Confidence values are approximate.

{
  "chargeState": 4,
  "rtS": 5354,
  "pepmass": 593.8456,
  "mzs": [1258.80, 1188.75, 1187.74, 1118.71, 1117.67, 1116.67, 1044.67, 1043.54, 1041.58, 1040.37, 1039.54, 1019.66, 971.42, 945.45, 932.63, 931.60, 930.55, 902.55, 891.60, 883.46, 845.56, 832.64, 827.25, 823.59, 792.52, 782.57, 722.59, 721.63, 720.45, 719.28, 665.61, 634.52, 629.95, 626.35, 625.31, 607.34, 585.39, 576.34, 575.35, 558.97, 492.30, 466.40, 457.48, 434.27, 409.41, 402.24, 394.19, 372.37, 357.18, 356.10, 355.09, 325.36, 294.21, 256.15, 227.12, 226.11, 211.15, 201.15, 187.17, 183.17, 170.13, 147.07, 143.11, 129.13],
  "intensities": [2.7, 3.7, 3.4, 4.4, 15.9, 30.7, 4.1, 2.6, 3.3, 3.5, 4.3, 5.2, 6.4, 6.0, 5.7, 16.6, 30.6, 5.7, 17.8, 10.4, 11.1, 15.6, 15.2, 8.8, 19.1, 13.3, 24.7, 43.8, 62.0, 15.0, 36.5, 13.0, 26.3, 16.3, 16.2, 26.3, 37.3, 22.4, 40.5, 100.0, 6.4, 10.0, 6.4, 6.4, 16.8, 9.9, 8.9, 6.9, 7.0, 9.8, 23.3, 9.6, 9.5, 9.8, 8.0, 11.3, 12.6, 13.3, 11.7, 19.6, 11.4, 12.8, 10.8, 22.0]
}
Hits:
- KDYSLLPLLAAAPQVGEKIAFK (very high)
Modified residues: none; Formula: C112H182N26O30; Mass error: +0.7 ppm; Bonds covered: 14 of 21; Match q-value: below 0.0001; Protein: Coilin (COIL, P38432); Position in protein: 459-480; Species: Homo sapiens; Order not fixed by the main ion series: K1-L5, G16-I19
Annotation: y10^2 (558.97); b6 (720.45); y13^2 (665.61); y10 (1116.67); b8 (930.55); b5 (607.34); y12^2 (629.95); y1-18 (129.13); y3^2 (183.17); y7 (792.52); y8 (891.60); b7^2 (409.41); b8 iso1 (931.60); y10 iso1 (1117.67); y16^2 (827.25); y1 (147.07); b2-18 (226.11); y17^2 (883.46); y2 (294.21); a8 (902.55); y9 (1019.66); y11 (1187.74); y12 (1258.80); b9 (1043.54)

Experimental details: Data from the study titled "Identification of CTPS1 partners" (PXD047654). The biological material was derived from Homo sapiens. Conditions of this sample: strain: HEK293T; material: cells; extract: GFP-Trap immunoprecipitate, on-bead tryptic digest. Digestion enzyme: trypsin. Acquisition: HCD on Orbitrap Fusion. Low-resolution MS/MS; allow 0.5 m/z on fragment masses.